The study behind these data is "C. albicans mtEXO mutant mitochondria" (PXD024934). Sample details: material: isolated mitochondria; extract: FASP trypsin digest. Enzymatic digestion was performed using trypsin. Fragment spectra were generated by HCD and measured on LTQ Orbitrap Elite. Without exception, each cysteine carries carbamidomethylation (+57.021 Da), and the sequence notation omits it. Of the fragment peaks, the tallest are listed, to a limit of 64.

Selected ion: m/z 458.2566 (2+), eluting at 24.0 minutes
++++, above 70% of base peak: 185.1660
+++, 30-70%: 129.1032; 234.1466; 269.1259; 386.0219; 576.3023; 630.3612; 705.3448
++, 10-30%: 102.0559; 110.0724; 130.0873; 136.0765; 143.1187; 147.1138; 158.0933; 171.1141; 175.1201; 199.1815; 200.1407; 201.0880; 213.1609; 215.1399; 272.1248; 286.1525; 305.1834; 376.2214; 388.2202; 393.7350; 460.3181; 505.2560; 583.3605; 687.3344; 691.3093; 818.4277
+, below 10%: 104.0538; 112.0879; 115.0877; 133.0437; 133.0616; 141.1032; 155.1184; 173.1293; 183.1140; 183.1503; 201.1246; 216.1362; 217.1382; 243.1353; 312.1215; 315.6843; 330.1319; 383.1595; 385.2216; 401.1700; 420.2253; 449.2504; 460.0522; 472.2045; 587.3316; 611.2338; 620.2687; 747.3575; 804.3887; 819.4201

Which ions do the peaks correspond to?
175.1201 y1 +R, 420.2253 y4 +TSG, 630.3612 y6 +PI, 315.6843 y6++, 393.7350 y7++ +R, 286.1525 b2 +ER, 158.0933 y1-NH3, 385.2216 y7-NH3++, 269.1259 b2-NH3, 102.0559 a1, 449.2504 parent-H2O++, 112.0879 imm R-NH3

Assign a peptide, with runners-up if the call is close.
ERPITSGR (confidence 95%)

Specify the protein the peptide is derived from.
4-hydroxybenzoate polyprenyltransferase, mitochondrial (COQ2, A0A1D8PU83), residues 135 to 142.

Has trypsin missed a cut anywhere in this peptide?
Missed cleavages: none.

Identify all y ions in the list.
y1, y4, y6 and y7.

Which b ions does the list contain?
b2.